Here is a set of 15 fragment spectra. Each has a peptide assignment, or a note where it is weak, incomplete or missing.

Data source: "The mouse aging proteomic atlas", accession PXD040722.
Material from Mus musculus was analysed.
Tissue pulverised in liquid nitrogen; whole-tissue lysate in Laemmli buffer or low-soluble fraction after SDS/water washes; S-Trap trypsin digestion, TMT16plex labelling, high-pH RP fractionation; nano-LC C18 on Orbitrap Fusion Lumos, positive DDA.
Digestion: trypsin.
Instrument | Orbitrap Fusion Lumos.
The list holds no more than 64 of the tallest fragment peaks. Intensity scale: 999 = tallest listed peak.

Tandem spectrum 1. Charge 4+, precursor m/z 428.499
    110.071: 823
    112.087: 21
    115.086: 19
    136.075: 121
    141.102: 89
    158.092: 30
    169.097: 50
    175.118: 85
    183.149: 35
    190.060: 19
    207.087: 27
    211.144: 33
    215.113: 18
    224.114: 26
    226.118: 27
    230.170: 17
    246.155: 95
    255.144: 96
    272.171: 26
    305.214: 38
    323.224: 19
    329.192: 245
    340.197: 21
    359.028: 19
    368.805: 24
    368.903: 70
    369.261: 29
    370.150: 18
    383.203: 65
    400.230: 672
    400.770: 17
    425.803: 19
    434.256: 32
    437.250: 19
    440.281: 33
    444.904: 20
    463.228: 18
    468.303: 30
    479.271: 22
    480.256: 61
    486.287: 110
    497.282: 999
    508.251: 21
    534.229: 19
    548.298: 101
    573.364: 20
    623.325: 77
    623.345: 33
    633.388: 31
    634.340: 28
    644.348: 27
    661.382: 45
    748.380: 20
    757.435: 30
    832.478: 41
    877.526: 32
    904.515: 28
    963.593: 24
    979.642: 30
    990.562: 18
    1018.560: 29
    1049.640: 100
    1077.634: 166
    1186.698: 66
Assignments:
175.118 y1 +R
272.171 y2 +P
329.192 y3 +G
400.230 y4 +A
497.282 y5 +P
634.340 y6 +H
748.380 y7 +N
400.770 b4++
963.593 b5 +Y
1077.634 b6 +N
158.092 y1-NH3
255.144 y2-NH3
383.203 y4-NH3
480.256 y5-NH3
1049.640 a6
141.102 internal PA-CO
169.097 internal PA
226.118 internal PAG
110.071 H immonium
112.087 R-NH3 immonium
136.075 Y immonium
305.214 whole tag
Proposed peptides:
#1 [TMTpro]-LRP[Oxidation]LYNHPAGPR - tentative

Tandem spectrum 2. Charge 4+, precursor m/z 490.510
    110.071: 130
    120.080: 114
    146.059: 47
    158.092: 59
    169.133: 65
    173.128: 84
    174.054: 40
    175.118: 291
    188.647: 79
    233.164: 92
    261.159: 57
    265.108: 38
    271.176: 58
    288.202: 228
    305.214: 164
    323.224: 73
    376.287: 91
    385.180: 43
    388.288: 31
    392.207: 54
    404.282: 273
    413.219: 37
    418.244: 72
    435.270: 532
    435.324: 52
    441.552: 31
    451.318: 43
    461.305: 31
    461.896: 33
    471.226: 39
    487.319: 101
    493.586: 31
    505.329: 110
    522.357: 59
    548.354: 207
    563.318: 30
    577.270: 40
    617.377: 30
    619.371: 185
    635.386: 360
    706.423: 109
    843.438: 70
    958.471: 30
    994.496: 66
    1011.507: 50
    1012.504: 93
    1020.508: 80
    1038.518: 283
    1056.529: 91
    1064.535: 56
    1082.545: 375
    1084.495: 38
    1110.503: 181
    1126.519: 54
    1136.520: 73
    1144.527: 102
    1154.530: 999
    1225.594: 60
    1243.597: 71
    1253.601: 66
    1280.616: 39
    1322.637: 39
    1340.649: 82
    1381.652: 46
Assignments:
175.118 y1 +R
288.202 y2 +L
435.270 y3 +F
548.354 y4 +I
635.386 y5 +S
706.423 y6 +A
958.471 y8 +D[Cation:Ca]V
1144.527 y10 +GE
1243.597 y11 +V
1340.649 y12 +P
404.282 b1 +[TMTpro]-V
505.329 b2 +T
619.371 b3 +N
1154.530 b8
1253.601 b9 +V
158.092 y1-NH3
271.176 y2-NH3
418.244 y3-NH3
617.377 y5-H2O
471.226 y8-NH3++
1126.519 y10-H2O
1225.594 y11-H2O
1322.637 y12-H2O
487.319 b2-H2O
1136.520 b8-H2O
376.287 a1
233.164 internal IF-CO
261.159 internal IF
120.080 F immonium
305.214 whole tag
Proposed peptides:
#1 [TMTpro]-VTNPVGEDVASIFLR, carrying a calcium ion in place of two protons (+37.947 Da) at an undetermined site - fairly confident
Protein match: Myosin-binding protein C, fast-type (Mybpc2, Q5XKE0) | Protein's organism: Mus musculus

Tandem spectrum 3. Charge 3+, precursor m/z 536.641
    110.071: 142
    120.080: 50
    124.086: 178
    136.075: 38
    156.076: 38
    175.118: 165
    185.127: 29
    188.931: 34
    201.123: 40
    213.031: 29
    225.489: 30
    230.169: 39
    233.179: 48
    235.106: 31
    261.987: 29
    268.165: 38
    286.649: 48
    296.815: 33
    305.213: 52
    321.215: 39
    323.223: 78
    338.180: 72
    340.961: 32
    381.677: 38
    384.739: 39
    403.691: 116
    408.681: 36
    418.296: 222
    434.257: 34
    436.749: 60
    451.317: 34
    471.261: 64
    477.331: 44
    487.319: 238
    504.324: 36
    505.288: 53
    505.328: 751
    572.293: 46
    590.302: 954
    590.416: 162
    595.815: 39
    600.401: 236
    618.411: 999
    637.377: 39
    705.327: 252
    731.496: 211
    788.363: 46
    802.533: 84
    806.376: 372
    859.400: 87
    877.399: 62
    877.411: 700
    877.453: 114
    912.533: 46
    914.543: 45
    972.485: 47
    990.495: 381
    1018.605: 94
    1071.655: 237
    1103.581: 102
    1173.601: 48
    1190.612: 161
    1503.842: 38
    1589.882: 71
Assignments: no ion series assigned
Proposed peptides: no confident match

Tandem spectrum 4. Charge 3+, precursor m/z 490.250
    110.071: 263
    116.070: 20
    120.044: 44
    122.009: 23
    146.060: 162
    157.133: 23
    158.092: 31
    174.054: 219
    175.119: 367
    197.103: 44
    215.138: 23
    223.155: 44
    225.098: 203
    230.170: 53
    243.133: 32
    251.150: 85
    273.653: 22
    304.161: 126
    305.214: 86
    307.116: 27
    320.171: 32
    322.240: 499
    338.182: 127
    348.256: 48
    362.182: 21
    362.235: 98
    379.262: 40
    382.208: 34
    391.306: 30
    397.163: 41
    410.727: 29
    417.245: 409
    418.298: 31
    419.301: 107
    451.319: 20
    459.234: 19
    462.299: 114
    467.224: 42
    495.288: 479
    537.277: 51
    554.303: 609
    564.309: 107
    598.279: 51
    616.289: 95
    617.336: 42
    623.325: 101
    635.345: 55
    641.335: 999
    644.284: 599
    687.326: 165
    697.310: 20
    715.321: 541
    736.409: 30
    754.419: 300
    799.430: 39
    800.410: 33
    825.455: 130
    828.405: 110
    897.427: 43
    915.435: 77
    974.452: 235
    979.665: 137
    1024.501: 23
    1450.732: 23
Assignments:
175.119 y1 +R
304.161 y2 +E
417.245 y3 +L
554.303 y4 +H
641.335 y5 +S
754.419 y6 +L
825.455 y7 +A
974.452 y8 +C[+45.9877]
495.288 b1 +[+304.2071]-W[+3.9949]
644.284 b2 +C[+45.9877]
715.321 b3 +A
828.405 b4 +L
915.435 b5 +S
158.092 y1-NH3
537.277 y4-NH3
623.325 y5-H2O
736.409 y6-H2O
697.310 b3-H2O
897.427 b5-H2O
616.289 a2
687.326 a3
800.410 a4
197.103 internal SH-CO
215.138 internal LE-CO
223.155 internal HL-CO
225.098 internal SH
243.133 internal LE
251.150 internal HL
320.171 internal LSH-H2O
338.182 internal LSH
467.224 internal SHLE
110.071 H immonium
305.214 whole tag
Proposed peptides:
#1 [+304.2071]-W[+3.9949]C[+45.9877]ALSHLER - tentative

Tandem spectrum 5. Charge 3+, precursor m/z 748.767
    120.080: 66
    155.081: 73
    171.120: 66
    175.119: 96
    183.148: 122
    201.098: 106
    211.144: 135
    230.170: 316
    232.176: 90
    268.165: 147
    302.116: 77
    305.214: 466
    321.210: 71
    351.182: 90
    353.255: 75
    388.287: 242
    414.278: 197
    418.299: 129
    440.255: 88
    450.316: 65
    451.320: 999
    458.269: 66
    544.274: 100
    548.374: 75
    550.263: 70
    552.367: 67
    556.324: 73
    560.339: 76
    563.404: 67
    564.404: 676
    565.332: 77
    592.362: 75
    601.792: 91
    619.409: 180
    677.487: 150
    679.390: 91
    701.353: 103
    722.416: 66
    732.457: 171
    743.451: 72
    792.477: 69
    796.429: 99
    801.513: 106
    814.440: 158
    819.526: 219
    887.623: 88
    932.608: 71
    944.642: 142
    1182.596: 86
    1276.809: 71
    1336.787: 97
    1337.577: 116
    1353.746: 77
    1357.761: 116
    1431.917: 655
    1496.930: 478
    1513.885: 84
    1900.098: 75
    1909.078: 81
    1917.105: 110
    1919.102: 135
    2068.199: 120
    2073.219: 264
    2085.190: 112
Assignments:
451.320 y1 +K[TMTpro]
564.404 y2 +L
677.487 y3 +I
887.623 y5 +PL
944.642 y6 +G
458.269 b1 +[TMTpro]-H[Oxidation]
701.353 b3 +NE
351.182 b3++
814.440 b4 +L
544.274 b7++ +TGD
796.429 b4-H2O
268.165 internal GPL
305.214 whole tag
Proposed peptides:
#1 [TMTpro]-H[Oxidation]NELTGDNVGPLILK[TMTpro] - leaning

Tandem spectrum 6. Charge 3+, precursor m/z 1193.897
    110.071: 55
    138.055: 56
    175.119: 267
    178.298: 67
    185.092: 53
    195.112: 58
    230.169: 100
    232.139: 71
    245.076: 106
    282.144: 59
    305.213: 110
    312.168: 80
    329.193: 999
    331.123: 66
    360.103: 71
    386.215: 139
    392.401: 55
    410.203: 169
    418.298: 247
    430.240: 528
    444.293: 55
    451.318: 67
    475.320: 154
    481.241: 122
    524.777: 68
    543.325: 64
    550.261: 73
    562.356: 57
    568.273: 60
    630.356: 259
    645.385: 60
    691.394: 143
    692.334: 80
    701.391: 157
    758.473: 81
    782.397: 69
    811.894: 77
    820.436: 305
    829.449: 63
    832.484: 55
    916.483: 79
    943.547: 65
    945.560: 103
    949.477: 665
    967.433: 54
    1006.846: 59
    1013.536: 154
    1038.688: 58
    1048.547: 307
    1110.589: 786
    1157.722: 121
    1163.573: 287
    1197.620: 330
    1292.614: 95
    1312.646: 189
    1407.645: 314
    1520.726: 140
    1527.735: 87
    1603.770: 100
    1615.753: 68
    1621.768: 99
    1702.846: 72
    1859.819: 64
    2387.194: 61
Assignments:
175.119 y1 +R
232.139 y2 +G
329.193 y3 +P
430.240 y4 +T
543.325 y5 +L
630.356 y6 +S
701.391 y7 +A
829.449 y8 +Q
916.483 y9 +S
1013.536 y10 +P
1110.589 y11 +P
1197.620 y12 +S
1312.646 y13 +D
1527.735 y15 +SQ
418.298 b1 +[TMTpro]-L
475.320 b2 +G
562.356 b3 +S
691.394 b4 +E
820.436 b5 +E
949.477 b6 +E
1048.547 b7 +V
1163.573 b8 +D
1292.614 b9 +E
1407.645 b10 +D
1520.726 b11 +L
1621.768 b12 +T
312.168 y3-NH3
1603.770 b12-H2O
1702.846 b13-H2O
185.092 internal SP
195.112 internal PP
245.076 internal DE
282.144 internal SPP
331.123 internal SQD
360.103 internal DED
410.203 internal PPSQ
481.241 internal PPSQA
568.273 internal PPSQAS
305.213 whole tag
Proposed peptides:
#1 [TMTpro]-LGSEEEVDEDLTVDESSQDSPPSQASLTPGR selected as M+1 - leaning
#2 [TMTpro]-LGSEEEVDEDLTVDESSQ[Deamidated]DSPPSQASLTPGR - doubtful
Protein match: Microtubule-associated protein tau (Mapt, P10637) | Protein's organism: Mus musculus

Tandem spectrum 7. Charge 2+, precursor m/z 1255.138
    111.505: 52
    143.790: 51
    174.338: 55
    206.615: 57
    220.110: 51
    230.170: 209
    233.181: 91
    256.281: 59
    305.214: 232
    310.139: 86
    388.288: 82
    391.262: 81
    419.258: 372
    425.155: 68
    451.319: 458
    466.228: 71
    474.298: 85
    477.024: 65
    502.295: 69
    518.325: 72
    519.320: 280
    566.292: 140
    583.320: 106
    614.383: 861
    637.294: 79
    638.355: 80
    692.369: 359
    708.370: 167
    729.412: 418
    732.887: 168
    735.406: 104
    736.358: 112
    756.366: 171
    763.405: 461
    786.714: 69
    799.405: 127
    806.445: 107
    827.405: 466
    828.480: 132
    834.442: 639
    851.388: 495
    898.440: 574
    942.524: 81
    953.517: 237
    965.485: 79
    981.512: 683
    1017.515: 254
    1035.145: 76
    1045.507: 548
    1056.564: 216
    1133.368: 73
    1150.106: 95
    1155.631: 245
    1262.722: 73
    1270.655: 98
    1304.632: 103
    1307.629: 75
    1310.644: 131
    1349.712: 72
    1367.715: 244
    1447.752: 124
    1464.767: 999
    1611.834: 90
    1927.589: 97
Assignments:
451.319 y1 +K[TMTpro]
614.383 y2 +Y
729.412 y3 +D
828.480 y4 +V
942.524 y5 +N
1056.564 y7 +GG
1155.631 y8 +V
1270.655 y9 +D
1367.715 y10 +P
1464.767 y11 +P
732.887 y11++
1611.834 y12 +F
419.258 b1 +[TMTpro]-N
566.292 b2 +M[Oxidation]
756.366 b3 +W[Trp->Kynurenin]
827.405 b4 +A
898.440 b5 +A
1045.507 b6 +F
1349.712 y10-H2O
502.295 b2-CH4SO
692.369 b3-CH4SO
763.405 b4-CH4SO
834.442 b5-CH4SO
981.512 b6-CH4SO
391.262 a1
799.405 a4
1017.515 a6
310.139 internal PPD
466.228 internal PPDVG
305.214 whole tag
Proposed peptides:
#1 [TMTpro]-NM[Oxidation]W[Trp->Kynurenin]AAFPPDVGGNVDYK[TMTpro] - fairly confident
Mods: a TMTpro tag on the N-terminus, oxidation on M2, oxidation to kynurenine on W3 and a TMTpro tag on K17 | Chemical formula: C101[13C]14H171N23[15N]4O33S | Calculated mass: 2508.2604 Da | Bonds covered: 15 of 16

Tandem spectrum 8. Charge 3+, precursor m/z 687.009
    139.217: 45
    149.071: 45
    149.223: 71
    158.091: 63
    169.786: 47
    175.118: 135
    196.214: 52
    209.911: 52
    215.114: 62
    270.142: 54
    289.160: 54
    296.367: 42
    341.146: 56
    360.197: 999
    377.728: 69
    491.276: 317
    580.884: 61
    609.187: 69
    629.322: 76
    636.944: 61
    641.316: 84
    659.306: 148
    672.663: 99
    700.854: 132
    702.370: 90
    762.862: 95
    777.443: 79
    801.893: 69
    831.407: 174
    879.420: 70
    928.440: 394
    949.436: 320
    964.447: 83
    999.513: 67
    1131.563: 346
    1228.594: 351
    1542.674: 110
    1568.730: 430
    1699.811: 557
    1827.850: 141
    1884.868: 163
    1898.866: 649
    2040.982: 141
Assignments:
175.118 y1 +R
360.197 y4 +GAG
659.306 y7 +PSD
928.440 y10 +PAT
1228.594 y13 +GSR
1568.730 y17
491.276 b2 +[TMTpro]-GE
702.370 b5 +PGG
831.407 b6 +E
1131.563 b9 +GSR
700.854 b12++ +PAT
1699.811 b15 +PSD
158.091 y1-NH3
215.114 y2-NH3
270.142 internal PAT
Proposed peptides:
#1 [TMTpro]-GEPGGEGSRPATPSDGAGR - fairly confident
Mods: a TMTpro tag on the N-terminus | Chemical formula: C77[13C]7H136N26[15N]2O32 | Calculated mass: 2058.0051 Da | Bonds covered: 7 of 18 | Protein match: Junctophilin-2 (Jph2, Q9ET78) | Protein's organism: Mus musculus | Specificity: one end was not made by the enzyme

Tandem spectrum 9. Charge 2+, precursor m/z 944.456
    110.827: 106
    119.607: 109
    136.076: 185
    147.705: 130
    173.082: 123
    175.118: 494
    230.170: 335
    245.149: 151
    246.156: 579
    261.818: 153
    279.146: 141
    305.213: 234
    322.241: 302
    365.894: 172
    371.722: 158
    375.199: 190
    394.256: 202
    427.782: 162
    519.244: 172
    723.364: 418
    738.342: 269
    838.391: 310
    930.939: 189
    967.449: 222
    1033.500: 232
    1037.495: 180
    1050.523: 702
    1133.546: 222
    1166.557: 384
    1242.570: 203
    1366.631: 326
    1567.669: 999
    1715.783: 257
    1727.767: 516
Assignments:
175.118 y1 +R
246.156 y2 +A
375.199 y3 +E
738.342 y6 +YAE
1050.523 y9 +QAL
723.364 b3 +[TMTpro]-W[Dioxidation]AE
838.391 b4 +D
1037.495 b6 +QA
1033.500 y9-NH3
1133.546 b7-NH3
136.076 Y immonium
305.213 whole tag
Proposed peptides:
#1 [TMTpro]-W[Dioxidation]AEDQALYAEEAR - fairly confident
Mods: a TMTpro tag on the N-terminus and dioxidation on W1 | Chemical formula: C76[13C]7H123N19[15N]2O29 | Calculated mass: 1886.8971 Da | Bonds covered: 7 of 12 | Protein match: Synemin (Synm, Q70IV5) | Protein's organism: Mus musculus

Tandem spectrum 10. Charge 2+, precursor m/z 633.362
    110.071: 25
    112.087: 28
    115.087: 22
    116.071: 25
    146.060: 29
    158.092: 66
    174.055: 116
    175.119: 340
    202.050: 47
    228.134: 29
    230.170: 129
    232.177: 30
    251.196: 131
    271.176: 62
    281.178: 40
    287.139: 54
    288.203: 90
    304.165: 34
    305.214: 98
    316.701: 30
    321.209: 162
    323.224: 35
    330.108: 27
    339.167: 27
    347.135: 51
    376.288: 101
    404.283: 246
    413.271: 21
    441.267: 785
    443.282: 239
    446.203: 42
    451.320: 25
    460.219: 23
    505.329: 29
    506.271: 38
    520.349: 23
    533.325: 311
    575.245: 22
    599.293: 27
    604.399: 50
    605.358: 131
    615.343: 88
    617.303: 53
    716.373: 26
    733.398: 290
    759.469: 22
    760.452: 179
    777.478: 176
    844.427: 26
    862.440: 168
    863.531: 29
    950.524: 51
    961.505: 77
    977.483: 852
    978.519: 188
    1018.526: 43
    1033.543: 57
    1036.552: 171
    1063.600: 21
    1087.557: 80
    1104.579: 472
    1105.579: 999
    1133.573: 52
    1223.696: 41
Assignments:
175.119 y1 +R
288.203 y2 +L
506.271 y3 +W[Dioxidation]
733.398 y5 +VQ
862.440 y6 +E
404.283 b1 +[TMTpro]-V
533.325 b2 +E
760.452 b4 +VQ
978.519 b5 +W[Dioxidation]
158.092 y1-NH3
271.176 y2-NH3
617.303 y4-NH3
716.373 y5-NH3
844.427 y6-H2O
376.288 a1
505.329 a2
604.399 a3
950.524 a5
446.203 internal VQW[Dioxidation]
460.219 internal QW[Dioxidation]L
575.245 internal EVQW[Dioxidation]
112.087 R-NH3 immonium
305.214 whole tag
Proposed peptides:
#1 [TMTpro]-VEVQW[Dioxidation]LR - fairly confident
Mods: a TMTpro tag on the N-terminus and dioxidation on W5 | Chemical formula: C51[13C]7H93N13[15N]2O16 | Calculated mass: 1264.7100 Da | Bonds covered: 5 of 6 | Protein match: Titin (Ttn, A2ASS6) | Protein's organism: Mus musculus

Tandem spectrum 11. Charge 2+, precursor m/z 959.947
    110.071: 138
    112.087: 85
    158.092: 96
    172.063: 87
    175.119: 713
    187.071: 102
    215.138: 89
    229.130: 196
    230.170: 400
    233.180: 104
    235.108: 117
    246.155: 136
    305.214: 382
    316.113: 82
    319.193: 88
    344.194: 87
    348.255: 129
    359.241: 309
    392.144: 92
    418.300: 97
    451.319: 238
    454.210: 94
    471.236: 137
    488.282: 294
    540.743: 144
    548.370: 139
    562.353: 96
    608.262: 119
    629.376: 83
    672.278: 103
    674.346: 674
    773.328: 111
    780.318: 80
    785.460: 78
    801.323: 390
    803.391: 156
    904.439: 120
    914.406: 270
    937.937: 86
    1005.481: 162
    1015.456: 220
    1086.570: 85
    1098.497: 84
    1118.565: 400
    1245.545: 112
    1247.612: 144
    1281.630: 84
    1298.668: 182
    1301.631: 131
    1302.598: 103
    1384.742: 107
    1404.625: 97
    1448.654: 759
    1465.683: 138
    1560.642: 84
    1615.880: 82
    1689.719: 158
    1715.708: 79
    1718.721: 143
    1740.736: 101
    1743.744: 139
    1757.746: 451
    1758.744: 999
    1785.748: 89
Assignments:
175.119 y1 +R
246.155 y2 +A
359.241 y3 +I
488.282 y4 +E
674.346 y6 +GE
803.391 y7 +E
904.439 y8 +T
1005.481 y9 +T
1118.565 y10 +L
1247.612 y11 +E
1465.683 y12 +W[+31.9898]
454.210 b1 +[+304.2071]-C[+45.9877]
672.278 b2 +W[+31.9898]
801.323 b3 +E
914.406 b4 +L
1015.456 b5 +T
1245.545 b7 +TE
1560.642 b10 +GEE
158.092 y1-NH3
229.130 y2-NH3
1448.654 y12-NH3
1098.497 b6-H2O
773.328 a3
187.071 internal EG
215.138 internal LT
316.113 internal EGE
112.087 R-NH3 immonium
305.214 whole tag
Proposed peptides:
#1 [+304.2071]-C[+45.9877]W[+31.9898]ELTTEGEEIAR - tentative

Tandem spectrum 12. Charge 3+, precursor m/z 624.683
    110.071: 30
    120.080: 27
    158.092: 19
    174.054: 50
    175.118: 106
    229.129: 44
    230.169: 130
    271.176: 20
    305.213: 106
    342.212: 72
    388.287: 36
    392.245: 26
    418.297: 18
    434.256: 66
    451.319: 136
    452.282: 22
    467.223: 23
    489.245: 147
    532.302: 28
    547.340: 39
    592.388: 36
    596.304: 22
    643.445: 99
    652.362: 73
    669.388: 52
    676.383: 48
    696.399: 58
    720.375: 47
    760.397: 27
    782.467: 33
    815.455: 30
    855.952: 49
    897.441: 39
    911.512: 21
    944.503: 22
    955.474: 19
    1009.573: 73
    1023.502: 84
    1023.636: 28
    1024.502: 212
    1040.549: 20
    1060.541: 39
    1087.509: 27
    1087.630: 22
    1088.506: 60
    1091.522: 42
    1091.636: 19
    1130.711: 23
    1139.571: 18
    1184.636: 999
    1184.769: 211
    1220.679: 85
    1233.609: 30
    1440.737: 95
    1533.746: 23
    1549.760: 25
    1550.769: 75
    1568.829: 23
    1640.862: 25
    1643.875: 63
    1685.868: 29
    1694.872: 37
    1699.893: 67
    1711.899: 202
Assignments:
451.319 y1 +K[TMTpro]
669.388 y2 +W[Dioxidation]
782.467 y3 +L
911.512 y4 +E
1040.549 y5 +E
434.256 b1 +[TMTpro]-E
547.340 b2 +L
676.383 b3 +E
652.362 y2-NH3
815.455 b4-NH3
944.503 b5-NH3
305.213 whole tag
Proposed peptides:
#1 [TMTpro]-ELEREELW[Dioxidation]K[TMTpro] - tentative

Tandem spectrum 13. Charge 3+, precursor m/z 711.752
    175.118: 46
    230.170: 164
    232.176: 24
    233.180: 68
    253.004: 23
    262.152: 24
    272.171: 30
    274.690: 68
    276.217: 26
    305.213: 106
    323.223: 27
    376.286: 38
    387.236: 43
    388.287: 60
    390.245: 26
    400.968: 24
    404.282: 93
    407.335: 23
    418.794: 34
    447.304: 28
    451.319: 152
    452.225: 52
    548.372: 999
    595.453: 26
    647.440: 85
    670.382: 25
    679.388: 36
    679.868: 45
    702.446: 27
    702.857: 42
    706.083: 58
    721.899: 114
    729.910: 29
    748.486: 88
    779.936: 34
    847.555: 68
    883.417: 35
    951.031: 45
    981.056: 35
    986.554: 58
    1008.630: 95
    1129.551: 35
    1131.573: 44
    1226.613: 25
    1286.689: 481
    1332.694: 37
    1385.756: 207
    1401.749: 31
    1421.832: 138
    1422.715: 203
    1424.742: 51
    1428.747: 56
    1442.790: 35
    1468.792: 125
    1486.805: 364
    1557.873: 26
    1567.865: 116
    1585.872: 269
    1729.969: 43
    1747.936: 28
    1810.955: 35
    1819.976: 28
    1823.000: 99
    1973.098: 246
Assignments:
451.319 y1 +K[TMTpro]
548.372 y2 +P
274.690 y2++
647.440 y3 +V
748.486 y4 +T
847.555 y5 +V
1729.969 y10
404.282 b1 +[TMTpro]-V
418.794 b2++ +K[TMTpro]
447.304 b3++ +G
1008.630 b4 +D
1286.689 b6 +M[Dioxidation]D
1385.756 b7 +V
1486.805 b8 +T
1585.872 b9 +V
1468.792 b8-H2O
1567.865 b9-H2O
376.286 a1
1557.873 a9
305.213 whole tag
Proposed peptides:
#1 [TMTpro]-VK[TMTpro]GDM[Dioxidation]DVTVPK[TMTpro] - fairly confident
Mods: a TMTpro tag on the N-terminus, a TMTpro tag on K2, dioxidation on M5 and a TMTpro tag on K11 | Chemical formula: C75[13C]21H164N16[15N]6O28S | Calculated mass: 2132.2333 Da | Bonds covered: 9 of 10 | Protein match: AHNAK nucleoprotein (Ahnak, E9Q616) | Protein's organism: Mus musculus

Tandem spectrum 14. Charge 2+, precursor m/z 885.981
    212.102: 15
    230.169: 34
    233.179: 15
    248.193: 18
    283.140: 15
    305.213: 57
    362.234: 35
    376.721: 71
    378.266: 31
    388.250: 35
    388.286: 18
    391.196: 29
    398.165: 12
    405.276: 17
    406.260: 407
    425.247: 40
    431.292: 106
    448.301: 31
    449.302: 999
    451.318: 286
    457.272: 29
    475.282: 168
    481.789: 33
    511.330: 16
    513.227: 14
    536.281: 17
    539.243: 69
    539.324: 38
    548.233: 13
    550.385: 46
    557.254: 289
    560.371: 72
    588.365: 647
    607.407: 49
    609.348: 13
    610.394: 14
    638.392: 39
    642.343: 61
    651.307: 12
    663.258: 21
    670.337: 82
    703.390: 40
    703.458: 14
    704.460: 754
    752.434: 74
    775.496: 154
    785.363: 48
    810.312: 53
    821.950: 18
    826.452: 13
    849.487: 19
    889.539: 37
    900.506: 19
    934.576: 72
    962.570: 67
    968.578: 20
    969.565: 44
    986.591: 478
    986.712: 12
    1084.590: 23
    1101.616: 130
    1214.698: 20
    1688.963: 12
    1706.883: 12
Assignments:
451.318 y1 +K[+304.2071]
550.385 y2 +V
607.407 y3 +G
704.460 y4 +P
775.496 y5 +A
388.250 y5++
889.539 y6 +N
986.591 y7 +P
1101.616 y8 +D
1214.698 y9 +L
406.260 b1 +[+304.2071]-T
557.254 b2 +C[+47.9847]
670.337 b3 +L
785.363 b4 +D
969.565 y7-NH3
1084.590 y8-NH3
539.243 b2-H2O
378.266 a1
642.343 a3
212.102 internal PN
283.140 internal PNA
398.165 internal DPNA
536.281 internal PNAPGV
305.213 whole tag
Proposed peptides:
#1 [+304.2071]-TC[+47.9847]LDPNAPGVK[+304.2071] - tentative

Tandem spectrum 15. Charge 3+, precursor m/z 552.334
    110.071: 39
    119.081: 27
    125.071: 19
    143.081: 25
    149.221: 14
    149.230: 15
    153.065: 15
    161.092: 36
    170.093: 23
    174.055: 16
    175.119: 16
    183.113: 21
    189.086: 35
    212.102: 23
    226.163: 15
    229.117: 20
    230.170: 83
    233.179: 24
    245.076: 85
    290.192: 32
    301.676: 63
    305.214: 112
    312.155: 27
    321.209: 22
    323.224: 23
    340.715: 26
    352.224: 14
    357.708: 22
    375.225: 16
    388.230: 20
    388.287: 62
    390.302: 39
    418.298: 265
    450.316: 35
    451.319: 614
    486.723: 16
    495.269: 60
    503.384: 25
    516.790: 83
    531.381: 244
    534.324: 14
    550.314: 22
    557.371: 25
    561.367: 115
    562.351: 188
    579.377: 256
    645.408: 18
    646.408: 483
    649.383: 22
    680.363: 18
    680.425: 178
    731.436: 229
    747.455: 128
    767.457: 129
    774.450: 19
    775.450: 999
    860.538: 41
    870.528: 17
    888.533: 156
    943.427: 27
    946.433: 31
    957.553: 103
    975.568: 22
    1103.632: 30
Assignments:
451.319 y1 +K[TMTpro]
226.163 y1++
579.377 y2 +Q
290.192 y2++
680.425 y3 +T
340.715 y3++
767.457 y4 +S
418.298 b1 +[TMTpro]-L
531.381 b2 +I
646.408 b3 +N[Deamidated]
775.450 b4 +E
888.533 b5 +L
975.568 b6 +S
561.367 y2-H2O
562.351 y2-NH3
375.225 y4-H2O++
870.528 b5-H2O
957.553 b6-H2O
390.302 a1
503.384 a2
747.455 a4
860.538 a5
161.092 internal ST-CO
189.086 internal ST
229.117 internal IN[Deamidated]
245.076 internal N[Deamidated]E
305.214 whole tag
Proposed peptides:
#1 [TMTpro]-LIN[Deamidated]ELSTQK[TMTpro] - confident
Mods: a TMTpro tag on the N-terminus, deamidation on N3 and a TMTpro tag on K9 | Chemical formula: C61[13C]14H129N13[15N]4O23 | Calculated mass: 1653.9798 Da | Bonds covered: 8 of 8 | Protein match: Myosin-4 (Myh4, Q5SX39) | Protein's organism: Mus musculus